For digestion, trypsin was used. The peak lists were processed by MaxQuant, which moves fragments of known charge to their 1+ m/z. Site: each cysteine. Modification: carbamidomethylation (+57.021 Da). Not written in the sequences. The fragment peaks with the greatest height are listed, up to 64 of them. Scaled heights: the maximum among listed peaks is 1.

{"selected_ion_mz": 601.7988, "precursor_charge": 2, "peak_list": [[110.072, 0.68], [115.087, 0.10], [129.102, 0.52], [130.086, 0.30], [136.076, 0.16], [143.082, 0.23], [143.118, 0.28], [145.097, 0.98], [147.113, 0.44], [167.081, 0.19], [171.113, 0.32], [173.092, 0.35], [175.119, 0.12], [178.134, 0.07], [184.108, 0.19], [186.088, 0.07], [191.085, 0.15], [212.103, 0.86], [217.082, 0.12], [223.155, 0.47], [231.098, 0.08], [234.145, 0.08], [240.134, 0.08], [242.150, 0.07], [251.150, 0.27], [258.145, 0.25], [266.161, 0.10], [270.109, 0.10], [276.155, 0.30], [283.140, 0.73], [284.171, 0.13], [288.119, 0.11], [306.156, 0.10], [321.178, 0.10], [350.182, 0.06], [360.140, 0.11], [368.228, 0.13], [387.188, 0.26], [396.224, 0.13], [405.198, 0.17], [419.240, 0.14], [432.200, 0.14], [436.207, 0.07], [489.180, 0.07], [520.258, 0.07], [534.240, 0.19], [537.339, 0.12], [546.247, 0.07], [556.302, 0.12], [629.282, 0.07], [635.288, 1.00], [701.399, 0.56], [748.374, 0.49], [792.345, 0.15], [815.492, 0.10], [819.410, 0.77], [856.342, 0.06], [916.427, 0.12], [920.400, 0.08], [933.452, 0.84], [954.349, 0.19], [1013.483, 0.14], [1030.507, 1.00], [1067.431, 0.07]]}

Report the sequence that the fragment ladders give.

A precursor at m/z 601.7988 with charge 2+ means a neutral mass of 1201.583 Da.

y ions, from the C-terminus, starting at water plus a proton (19.018):
y1 147.113: +128.095 = K
y2 276.155: +129.042 = E
y3 405.198: +129.043 = E
y4 534.240: +129.042 = E
y5 635.288: +101.048 = T
y6 748.374: +113.086 = L/I
y7 819.410: +71.036 = A
y8 933.452: +114.042 = N
y9 1030.507: +97.055 = P
Delta (MH+ - last y): 172.08 = maybe A + T; order not shown

Result: <gap 172.08>PNALTEEEK, incomplete where a mass is shown. L is written for L/I.

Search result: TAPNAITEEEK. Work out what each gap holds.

172.08 Da is TA, whose residues add up to 172.085.
Calculated mass 1201.583 Da; observed 1201.583 Da.

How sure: almost certain
Fragment ions: y1-H2O+ at 129.10 | y1-NH3+ at 130.09 | a2+ at 145.10 | y1+ at 147.11 | b2+ at 173.09 | int. PN-CO at 184.11 | int. NA at 186.09 | int. PN at 212.10 | int. TE at 231.10 | a3+ at 242.15 | y2-H2O+ at 258.15 | y2+ at 276.16 | int. APN at 283.14 | int. TEE at 360.14 | y3-H2O+ at 387.19 | int. PNAI at 396.22 | y3+ at 405.20 | int. TEEE at 489.18 | y4+ at 534.24 | y5+ at 635.29 | y6+ at 748.37 | y7+ at 819.41 | y8-NH3+ at 916.43 | y8+ at 933.45 | y9-NH3+ at 1013.48 | y9+ at 1030.51